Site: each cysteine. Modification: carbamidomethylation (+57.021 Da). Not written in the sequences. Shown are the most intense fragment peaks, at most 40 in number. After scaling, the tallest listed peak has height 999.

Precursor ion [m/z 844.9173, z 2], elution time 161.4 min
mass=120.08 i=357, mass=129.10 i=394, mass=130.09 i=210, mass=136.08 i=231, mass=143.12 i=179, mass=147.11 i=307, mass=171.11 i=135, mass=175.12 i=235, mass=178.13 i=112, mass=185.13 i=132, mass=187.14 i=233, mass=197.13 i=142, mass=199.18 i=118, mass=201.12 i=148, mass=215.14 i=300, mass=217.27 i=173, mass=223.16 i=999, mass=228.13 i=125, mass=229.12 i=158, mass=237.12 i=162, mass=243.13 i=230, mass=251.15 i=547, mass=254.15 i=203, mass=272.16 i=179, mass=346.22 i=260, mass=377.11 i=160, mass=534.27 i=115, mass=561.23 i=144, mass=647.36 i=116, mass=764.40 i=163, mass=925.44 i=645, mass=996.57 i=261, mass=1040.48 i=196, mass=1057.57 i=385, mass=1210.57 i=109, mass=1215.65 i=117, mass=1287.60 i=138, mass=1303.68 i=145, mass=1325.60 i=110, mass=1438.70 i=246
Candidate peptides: {"HILDAVDPNAYDAFK": "90%"}
Molecular formula: C77H113N19O24; Bonds covered: 6 of 14
Peak annotations: {"147.11": "y1", "925.44": "y8", "1040.48": "y9", "1210.57": "y11", "1325.60": "y12", "1438.70": "y13", "251.15": "b2", "764.40": "b7", "129.10": "y1-H2O", "130.09": "y1-NH3", "346.22": "b3-H2O", "223.16": "a2", "143.12": "internal AV-CO", "171.11": "internal AV", "201.12": "internal LD-CO", "229.12": "internal LD", "561.23": "internal PNAYD", "120.08": "Imm-F", "136.08": "Imm-Y"}

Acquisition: organism=Danio rerio. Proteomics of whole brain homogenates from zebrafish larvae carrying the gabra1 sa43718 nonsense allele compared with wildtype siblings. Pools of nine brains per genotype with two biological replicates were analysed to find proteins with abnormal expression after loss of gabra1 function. Sample details: material: whole brain homogenate. The protein sample was treated with trypsin for digestion. Acquisition instrument: Q Exactive.